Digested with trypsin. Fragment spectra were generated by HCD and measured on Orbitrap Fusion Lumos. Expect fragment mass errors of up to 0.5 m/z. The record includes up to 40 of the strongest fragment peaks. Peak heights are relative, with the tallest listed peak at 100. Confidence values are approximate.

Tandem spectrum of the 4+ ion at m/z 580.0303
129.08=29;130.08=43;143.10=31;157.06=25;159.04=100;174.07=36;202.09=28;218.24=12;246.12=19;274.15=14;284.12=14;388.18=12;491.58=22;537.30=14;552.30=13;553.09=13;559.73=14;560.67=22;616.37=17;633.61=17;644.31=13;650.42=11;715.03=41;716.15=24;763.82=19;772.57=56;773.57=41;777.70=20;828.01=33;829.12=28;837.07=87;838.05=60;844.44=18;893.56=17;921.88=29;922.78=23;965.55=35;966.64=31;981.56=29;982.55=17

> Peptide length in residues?
Length: 19 residues.

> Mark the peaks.
129.08 -> y1-H2O | 159.04 -> immonium W | 174.07 -> a2 | 202.09 -> b2 | 218.24 -> y2 | 388.18 -> b3 | 491.58 -> y8^2+ | 559.73 -> y9^2+ | 616.37 -> y5 | 633.61 -> y10^2+ | 644.31 -> y16^3+ | 715.03 -> y11^2+ | 772.57 -> y12^2+ | 837.07 -> y13^2+ | 844.44 -> y7 | 893.56 -> y14^2+ | 921.88 -> y15^2+ | 965.55 -> y16^2+ | 981.56 -> y8 | 982.55 -> y8 M+1

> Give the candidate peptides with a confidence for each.
NSWSGIEDYFHHLDRELAK (99%)